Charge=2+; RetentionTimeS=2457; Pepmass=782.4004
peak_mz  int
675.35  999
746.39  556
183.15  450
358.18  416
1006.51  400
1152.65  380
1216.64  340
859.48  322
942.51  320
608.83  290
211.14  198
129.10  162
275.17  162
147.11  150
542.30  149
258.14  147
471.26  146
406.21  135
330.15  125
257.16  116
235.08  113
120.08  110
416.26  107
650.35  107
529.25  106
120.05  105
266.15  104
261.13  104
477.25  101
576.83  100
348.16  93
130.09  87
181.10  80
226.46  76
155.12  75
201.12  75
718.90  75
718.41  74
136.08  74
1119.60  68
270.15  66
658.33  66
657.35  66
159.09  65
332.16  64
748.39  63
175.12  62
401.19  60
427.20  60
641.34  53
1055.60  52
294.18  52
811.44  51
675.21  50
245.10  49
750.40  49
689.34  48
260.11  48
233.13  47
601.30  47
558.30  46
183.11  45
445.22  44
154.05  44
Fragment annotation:
675.35 → y6
746.39 → y7
183.15 → PI-28 internal
358.18 → M(+15.99)PI internal
1006.51 → y9
1152.65 → y11-64
1216.64 → y11
859.48 → y8
608.83 → y11^2
211.14 → PI internal
129.10 → y1-18
275.17 → y2
147.11 → y1
542.30 → PIM(+15.99)IA internal
258.14 → y2-17
471.26 → PIM(+15.99)I internal
406.21 → y3
330.15 → b3-18
257.16 → y2-18
235.08 → SM(+15.99) internal
529.25 → PTAMQ internal
261.13 → IM(+15.99) internal
477.25 → y4
576.83 → y11-64^2
348.16 → b3
130.09 → y1-17
201.12 → b2
1119.60 → y10
270.15 → APT internal
658.33 → y6-17
332.16 → M(+15.99)IA internal
401.19 → PTAM internal
427.20 → b4-18
641.34 → b6-64
1055.60 → y10-64
245.10 → M(+15.99)P internal
750.40 → p-64^2
260.11 → MQ internal
233.13 → IM(+15.99)-28 internal
558.30 → b5
183.11 → b2-18
Candidates, best first:
- ISM(+15.99)PIM(+15.99)IAPTAMQK	very high, 99%
Mods: oxidation on M3 and oxidation on M6 | Chemical formula: C67H118N16O20S3 | Intensity explained: 79% | Cleavages seen: 11 of 13 | Order not fixed by the main ion series: I1-S2, P9-T10

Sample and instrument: Peptides were produced with trypsin as the protease. These are HCD spectra.